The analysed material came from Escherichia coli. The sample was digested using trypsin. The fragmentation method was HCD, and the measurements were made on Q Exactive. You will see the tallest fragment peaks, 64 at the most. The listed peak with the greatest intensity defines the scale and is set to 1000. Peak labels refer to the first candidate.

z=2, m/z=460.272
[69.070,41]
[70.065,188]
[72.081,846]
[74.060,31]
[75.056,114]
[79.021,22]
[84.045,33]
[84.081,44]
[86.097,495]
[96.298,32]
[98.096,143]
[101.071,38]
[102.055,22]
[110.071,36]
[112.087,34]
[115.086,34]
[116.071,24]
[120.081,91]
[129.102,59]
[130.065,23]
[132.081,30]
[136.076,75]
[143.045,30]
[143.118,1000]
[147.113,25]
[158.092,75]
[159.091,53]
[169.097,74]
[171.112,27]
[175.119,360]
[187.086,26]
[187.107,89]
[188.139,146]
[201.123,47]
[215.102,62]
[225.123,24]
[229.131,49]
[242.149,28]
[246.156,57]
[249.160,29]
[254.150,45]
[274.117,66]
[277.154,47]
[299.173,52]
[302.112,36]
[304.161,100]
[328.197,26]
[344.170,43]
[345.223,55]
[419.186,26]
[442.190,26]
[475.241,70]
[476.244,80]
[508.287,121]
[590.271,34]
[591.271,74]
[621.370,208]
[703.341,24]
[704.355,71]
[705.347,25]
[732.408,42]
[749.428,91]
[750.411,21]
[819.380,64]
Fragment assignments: 175.119 is y1 +R | 246.156 is y2 +A | 345.223 is y3 +V | 508.287 is y4 +Y | 621.370 is y5 +L | 749.428 is y6 +Q | 171.112 is b1 +(+57.02)-I | 299.173 is b2 +Q | 158.092 is y1-17 | 229.131 is y2-17 | 328.197 is y3-17 | 732.408 is y6-17 | 143.118 is a1 | 242.149 is internal QL | 249.160 is internal LY-28 | 277.154 is internal LY | 72.081 is Imm-V | 84.045 is Imm-Q-17 | 86.097 is Imm-L/I | 101.071 is Imm-Q | 112.087 is Imm-R-17 | 136.076 is Imm-Y
Plausible peptides:
  (+57.02)-IQLYVAR [0.90]
Modifications: carbamidomethylation on the N-terminus
Elemental formula: C42H70N12O11
Calculated monoisotopic mass: 918.5287 Da
Matched intensity: 62%
Measured neutral mass: 918.529 Da